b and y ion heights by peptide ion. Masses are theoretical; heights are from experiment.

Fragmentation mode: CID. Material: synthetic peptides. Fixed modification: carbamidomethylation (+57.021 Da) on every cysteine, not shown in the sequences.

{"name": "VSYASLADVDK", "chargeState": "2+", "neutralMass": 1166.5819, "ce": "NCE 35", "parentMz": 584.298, "peak_list": [[187.108,0.11,"b2"],[262.140,0.07,"y2"],[274.140,0.01,"y5^2"],[350.171,0.11,"b3"],[361.208,0.07,"y3"],[374.198,0.01,"y7^2"],[421.208,0.24,"b4"],[476.235,0.32,"y4"],[491.248,0.43,"y9^2"],[508.240,0.05,"b5"],[534.764,0.04,"y10^2"],[547.272,0.51,"y5"],[621.324,0.13,"b6"],[660.356,0.32,"y6"],[692.361,0.10,"b7"],[747.388,1.00,"y7"],[807.388,0.05,"b8"],[818.425,0.55,"y8"],[906.457,0.05,"b9"],[981.489,0.75,"y9"],[1021.484,0.05,"b10"],[1068.521,0.16,"y10"]]}

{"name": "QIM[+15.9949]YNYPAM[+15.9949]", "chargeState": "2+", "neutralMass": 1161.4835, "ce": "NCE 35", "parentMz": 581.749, "peak_list": [[166.053,0.07,"y1"],[237.090,0.06,"y2"],[242.150,0.02,"b2"],[334.143,1.00,"y3"],[389.185,0.05,"b3"],[497.206,0.27,"y4"],[552.249,0.07,"b4"],[611.249,0.05,"y5"],[666.292,0.26,"b5"],[774.313,0.07,"y6"],[829.355,0.93,"b6"],[921.348,0.01,"y7"],[926.408,0.03,"b7"],[997.445,0.40,"b8"],[1034.432,0.01,"y8"]]}

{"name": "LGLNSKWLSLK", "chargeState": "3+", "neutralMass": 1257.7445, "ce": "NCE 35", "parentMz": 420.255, "peak_list": [[130.602,0.01,"y2^2"],[147.113,0.02,"y1"],[171.113,0.11,"b2"],[174.118,0.01,"y3^2"],[230.660,0.01,"y4^2"],[260.197,0.01,"y2"],[284.197,0.02,"b3"],[307.187,0.02,"b6^2"],[323.700,0.04,"y5^2"],[347.229,0.10,"y3"],[398.240,0.02,"b4"],[400.227,0.04,"b7^2"],[460.313,0.09,"y4"],[485.272,0.01,"b5"],[488.285,0.16,"y8^2"],[500.285,0.02,"b9^2"],[544.827,0.58,"y9^2"],[556.827,0.01,"b10^2"],[573.338,1.00,"y10^2"],[613.367,0.04,"b6"],[646.392,0.12,"y5"],[774.487,0.01,"y6"],[799.446,0.02,"b7"],[861.519,0.01,"y7"],[912.530,0.01,"b8"],[975.562,0.01,"y8"],[999.562,0.02,"b9"]]}

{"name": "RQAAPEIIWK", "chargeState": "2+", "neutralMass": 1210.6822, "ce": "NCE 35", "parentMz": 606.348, "peak_list": [[262.651,0.01,"b5^2"],[285.167,0.01,"b2"],[327.172,0.01,"b6^2"],[333.192,0.31,"y2"],[356.204,0.01,"b3"],[383.714,0.04,"b7^2"],[393.231,0.01,"y6^2"],[427.241,0.05,"b4"],[440.256,0.03,"b8^2"],[446.276,0.09,"y3"],[464.269,0.01,"y8^2"],[524.294,0.02,"b5"],[528.298,0.01,"y9^2"],[533.296,0.08,"b9^2"],[559.360,0.13,"y4"],[653.337,0.24,"b6"],[688.403,0.01,"y5"],[766.421,0.31,"b7"],[785.456,0.05,"y6"],[856.493,0.01,"y7"],[879.505,1.00,"b8"],[927.530,0.01,"y8"],[1055.588,0.03,"y9"],[1065.584,0.25,"b9"]]}

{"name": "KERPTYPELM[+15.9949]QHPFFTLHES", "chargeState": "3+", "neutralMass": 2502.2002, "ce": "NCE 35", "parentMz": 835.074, "peak_list": [[235.092,0.01,"y2"],[243.121,0.01,"y4^2"],[256.153,0.01,"b4^2"],[258.145,0.01,"b2"],[367.179,0.01,"y6^2"],[372.151,0.08,"y3"],[388.208,0.01,"b6^2"],[414.246,0.04,"b3"],[440.714,0.01,"y7^2"],[485.235,0.02,"y4"],[489.240,0.02,"y8^2"],[501.256,0.01,"b8^2"],[511.299,0.01,"b4"],[557.769,0.03,"y9^2"],[557.798,0.03,"b9^2"],[586.283,0.04,"y5"],[612.346,0.03,"b5"],[631.316,0.04,"b10^2"],[695.316,0.06,"y11^2"],[695.345,0.06,"b11^2"],[733.352,0.12,"y6"],[751.858,0.14,"y12^2"],[763.875,0.52,"b12^2"],[775.410,0.09,"b6"],[812.401,0.06,"b13^2"],[816.380,0.12,"y13^2"],[864.906,0.02,"y14^2"],[872.462,0.10,"b7"],[880.420,0.04,"y7"],[885.935,0.05,"b14^2"],[946.438,0.03,"y15^2"],[959.469,0.15,"b15^2"],[977.473,0.35,"y8"],[996.962,0.02,"y16^2"],[1001.505,0.23,"b8"],[1009.993,0.06,"b16^2"],[1045.488,0.10,"y17^2"],[1066.535,1.00,"b17^2"],[1114.532,0.10,"y9"],[1114.589,0.10,"b9"],[1123.539,0.02,"y18^2"],[1135.065,0.12,"b18^2"],[1188.060,0.03,"y19^2"],[1199.586,0.02,"b19^2"],[1242.590,0.01,"y10"],[1261.625,0.02,"b10"],[1389.626,0.03,"y11"],[1389.683,0.03,"b11"],[1502.710,0.01,"y12"],[1526.742,0.02,"b12"],[1623.795,0.01,"b13"],[1728.805,0.01,"y14"]]}

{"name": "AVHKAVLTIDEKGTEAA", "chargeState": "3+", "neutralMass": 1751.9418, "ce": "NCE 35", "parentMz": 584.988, "peak_list": [[171.113,0.01,"b2"],[254.156,0.01,"b5^2"],[290.135,0.03,"y3"],[303.690,0.01,"b6^2"],[308.172,0.03,"b3"],[353.174,0.01,"y7^2"],[360.232,0.09,"b7^2"],[391.182,0.01,"y4"],[410.688,0.23,"y8^2"],[410.756,0.23,"b8^2"],[436.267,0.06,"b4"],[448.204,0.02,"y5"],[467.230,0.55,"y9^2"],[467.298,0.55,"b9^2"],[507.304,0.04,"b5"],[517.754,0.04,"y10^2"],[524.811,0.32,"b10^2"],[574.296,0.03,"y11^2"],[576.299,0.15,"y6"],[589.332,0.01,"b11^2"],[606.372,0.09,"b6"],[653.380,0.12,"b12^2"],[659.348,0.01,"y13^2"],[681.891,0.02,"b13^2"],[705.341,0.13,"y7"],[719.456,0.20,"b7"],[723.396,0.06,"y14^2"],[732.414,0.17,"b14^2"],[791.925,0.23,"y15^2"],[796.936,1.00,"b15^2"],[820.368,0.70,"y8"],[820.504,0.70,"b8"],[832.454,1.00,"b16^2"],[841.460,0.04,"y16^2"],[933.452,0.16,"y9"],[933.588,0.16,"b9"],[1034.500,0.05,"y10"],[1048.615,0.02,"b10"],[1147.584,0.01,"y11"],[1177.658,0.01,"b11"],[1305.753,0.01,"b12"]]}

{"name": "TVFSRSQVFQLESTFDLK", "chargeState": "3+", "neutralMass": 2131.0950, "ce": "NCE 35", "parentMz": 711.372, "peak_list": [[201.123,0.01,"b2"],[260.197,0.03,"y2"],[296.166,0.01,"b5^2"],[312.174,0.03,"y5^2"],[348.192,0.02,"b3"],[375.224,0.07,"y3"],[420.211,0.02,"y7^2"],[435.224,0.10,"b4"],[453.246,0.06,"b8^2"],[476.753,0.02,"y8^2"],[522.292,0.12,"y4"],[526.780,0.07,"b9^2"],[540.782,0.08,"y9^2"],[590.809,0.22,"b10^2"],[591.325,0.15,"b5"],[614.316,0.27,"y10^2"],[623.340,0.13,"y5"],[647.351,0.32,"b11^2"],[678.357,0.11,"b6"],[710.372,0.01,"y6"],[727.880,0.04,"y12^2"],[755.388,0.10,"b13^2"],[771.396,0.05,"y13^2"],[805.912,0.14,"b14^2"],[806.416,0.14,"b7"],[839.415,0.27,"y7"],[879.446,0.08,"b15^2"],[892.963,0.12,"y15^2"],[905.484,0.17,"b8"],[936.960,0.19,"b16^2"],[952.499,0.65,"y8"],[966.497,1.00,"y16^2"],[993.502,0.23,"b17^2"],[1016.031,0.05,"y17^2"],[1052.552,0.06,"b9"],[1080.557,0.12,"y9"],[1180.611,0.03,"b10"],[1227.626,0.04,"y10"],[1293.695,0.04,"b11"],[1326.694,0.01,"y11"],[1422.738,0.01,"b12"],[1757.886,0.01,"b15"]]}

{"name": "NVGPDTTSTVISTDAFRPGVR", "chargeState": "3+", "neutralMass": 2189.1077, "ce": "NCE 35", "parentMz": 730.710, "peak_list": [[214.119,0.35,"b2"],[271.140,0.21,"b3"],[331.209,0.01,"y3"],[366.219,0.01,"y6^2"],[401.738,0.11,"y7^2"],[428.262,0.07,"y4"],[459.251,0.07,"y8^2"],[483.220,0.05,"b5"],[553.291,0.22,"y10^2"],[584.267,0.09,"b6"],[584.363,0.09,"y5"],[609.833,0.39,"y11^2"],[685.315,0.35,"b7"],[709.891,0.40,"y13^2"],[753.407,0.81,"y14^2"],[772.347,0.01,"b8"],[802.468,0.10,"y7"],[803.931,0.94,"y15^2"],[854.455,1.00,"y16^2"],[873.395,0.06,"b9"],[881.934,0.03,"b17^2"],[911.968,0.36,"y17^2"],[917.495,0.03,"y8"],[930.460,0.04,"b18^2"],[972.463,0.02,"b10"],[1008.505,0.03,"b20^2"],[1018.543,0.01,"y9"],[1038.540,0.10,"y20^2"],[1085.547,0.06,"b11"],[1105.575,0.25,"y10"],[1172.579,0.02,"b12"],[1218.659,0.01,"y11"],[1273.627,0.01,"b13"],[1388.654,0.01,"b14"]]}

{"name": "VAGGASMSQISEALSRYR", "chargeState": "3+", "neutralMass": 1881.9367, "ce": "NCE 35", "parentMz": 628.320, "peak_list": [[175.119,0.01,"y1"],[228.134,0.01,"b3"],[247.645,0.01,"y3^2"],[285.156,0.01,"b4"],[291.161,0.01,"y4^2"],[338.182,0.01,"y2"],[356.193,0.01,"b5"],[383.222,0.01,"y6^2"],[443.225,0.01,"b6"],[447.743,0.01,"y7^2"],[491.259,0.01,"y8^2"],[494.283,0.01,"y3"],[547.801,0.01,"y9^2"],[574.265,0.01,"b7"],[581.315,0.01,"y4"],[611.831,0.01,"y10^2"],[655.347,0.06,"y11^2"],[661.297,0.01,"b8"],[694.399,0.01,"y5"],[720.867,0.03,"y12^2"],[764.383,0.21,"y13^2"],[765.437,0.04,"y6"],[789.356,0.01,"b9"],[799.901,0.07,"y14^2"],[828.412,0.08,"y15^2"],[854.920,0.01,"b17^2"],[856.923,1.00,"y16^2"],[892.441,0.17,"y17^2"],[894.479,0.01,"y7"],[902.440,0.01,"b10"],[981.511,0.01,"y8"],[989.472,0.01,"b11"],[1118.515,0.01,"b12"],[1189.552,0.01,"b13"],[1389.668,0.01,"b15"]]}

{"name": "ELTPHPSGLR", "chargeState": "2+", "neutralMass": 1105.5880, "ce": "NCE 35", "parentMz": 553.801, "peak_list": [[175.119,0.02,"y1"],[243.134,0.07,"b2"],[265.158,0.02,"y5^2"],[288.203,0.01,"y2"],[289.650,0.01,"b5^2"],[333.688,0.34,"y6^2"],[338.177,0.01,"b6^2"],[344.182,0.07,"b3"],[345.224,0.04,"y3"],[381.693,0.01,"b7^2"],[382.214,0.75,"y7^2"],[410.203,0.01,"b8^2"],[432.738,0.36,"y8^2"],[441.234,0.01,"b4"],[489.280,0.08,"y9^2"],[529.309,1.00,"y5"],[578.293,0.11,"b5"],[666.368,0.09,"y6"],[675.346,0.01,"b6"],[762.378,0.01,"b7"],[763.421,0.88,"y7"],[819.400,0.01,"b8"],[864.469,0.13,"y8"],[932.484,0.03,"b9"],[977.553,0.01,"y9"]]}

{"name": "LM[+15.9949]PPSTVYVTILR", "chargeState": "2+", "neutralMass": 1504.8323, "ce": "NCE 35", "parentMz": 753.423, "peak_list": [[261.127,0.03,"b2"],[288.203,0.01,"y2"],[358.180,0.01,"b3"],[382.737,0.01,"y6^2"],[401.287,0.01,"y3"],[432.271,0.01,"y7^2"],[455.232,0.01,"b4"],[502.335,0.01,"y4"],[574.837,0.01,"y10^2"],[601.403,0.01,"y5"],[623.364,1.00,"y11^2"],[643.312,0.01,"b6"],[696.881,0.01,"y12^2"],[742.380,0.01,"b7"],[764.466,0.01,"y6"],[863.535,0.01,"y7"],[905.444,0.01,"b8"],[964.583,0.01,"y8"],[1004.512,0.01,"b9"],[1051.615,0.01,"y9"],[1105.560,0.01,"b10"],[1148.667,0.01,"y10"],[1218.644,0.01,"b11"],[1245.720,0.23,"y11"],[1331.728,0.01,"b12"]]}

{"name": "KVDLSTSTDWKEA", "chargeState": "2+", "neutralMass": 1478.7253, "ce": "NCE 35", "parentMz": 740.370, "peak_list": [[219.098,0.01,"y2"],[228.171,0.02,"b2"],[343.198,0.09,"b3"],[347.193,0.08,"y3"],[366.200,0.01,"b7^2"],[456.282,0.09,"b4"],[469.217,0.01,"y8^2"],[474.238,0.01,"b9^2"],[533.272,0.45,"y4"],[543.314,0.05,"b5"],[567.277,0.01,"b10^2"],[569.275,0.01,"y10^2"],[631.325,0.08,"b11^2"],[644.361,0.06,"b6"],[648.299,0.05,"y5"],[676.322,0.01,"y12^2"],[695.846,0.93,"b12^2"],[731.393,0.30,"b7"],[749.346,0.02,"y6"],[832.441,0.07,"b8"],[836.378,0.09,"y7"],[937.426,0.10,"y8"],[947.468,1.00,"b9"],[1024.458,0.18,"y9"],[1133.547,0.53,"b10"],[1137.542,0.18,"y10"],[1252.569,0.17,"y11"],[1261.642,0.20,"b11"],[1351.638,0.11,"y12"]]}